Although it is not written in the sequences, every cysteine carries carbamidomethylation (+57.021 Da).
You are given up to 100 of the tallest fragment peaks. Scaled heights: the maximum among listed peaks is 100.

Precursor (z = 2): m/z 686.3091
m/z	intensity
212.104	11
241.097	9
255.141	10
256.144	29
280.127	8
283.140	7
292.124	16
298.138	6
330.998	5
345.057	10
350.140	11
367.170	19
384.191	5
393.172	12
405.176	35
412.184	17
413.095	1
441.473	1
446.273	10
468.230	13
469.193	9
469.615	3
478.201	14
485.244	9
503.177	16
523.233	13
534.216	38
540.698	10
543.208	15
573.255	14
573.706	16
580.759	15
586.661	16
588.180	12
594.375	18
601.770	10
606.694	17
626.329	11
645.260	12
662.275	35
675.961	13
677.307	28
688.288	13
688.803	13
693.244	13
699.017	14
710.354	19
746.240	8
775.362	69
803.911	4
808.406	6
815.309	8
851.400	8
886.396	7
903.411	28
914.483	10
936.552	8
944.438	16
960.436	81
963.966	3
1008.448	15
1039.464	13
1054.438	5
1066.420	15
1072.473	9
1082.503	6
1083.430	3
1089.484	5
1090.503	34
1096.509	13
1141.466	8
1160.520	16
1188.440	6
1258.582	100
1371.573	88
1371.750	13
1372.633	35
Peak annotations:
405.176,y3
534.216,y4
662.275,y5
775.362,y6
903.411,y7
960.436,y8
1089.484,y9
1160.520,y10
580.759,y10(2+)
212.104,b3
283.140,b4
412.184,b5
710.354,b8
645.260,y5-NH3
886.396,y7-NH3
1072.473,y9-NH3
384.191,a5
677.307,precursor-H2O(2+)
298.138,int. PAE
Candidate sequences:
  GGPAEGQLQEN[Deamidated]DR: 90%
PTMs: deamidation on N11
Chemical formula: C54H86N18O24
Calculated mass: 1370.6062 Da
Mass error: -1.9 ppm
Matched intensity: 34%
Source protein: Tight junction protein 1 (TJP1, Q07157)
Protein positions: 62-74
Taxon: Homo sapiens
Measured neutral mass: 1370.604 Da
Order not fixed by the main ion series: G1-P3, N11-R13

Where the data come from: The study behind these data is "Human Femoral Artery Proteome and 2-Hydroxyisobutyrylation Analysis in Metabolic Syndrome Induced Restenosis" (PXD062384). This sample is of Homo sapiens origin. Digestion: trypsin. Source instrument: timsTOF Pro. Note that fragments of known charge are reported as if singly charged.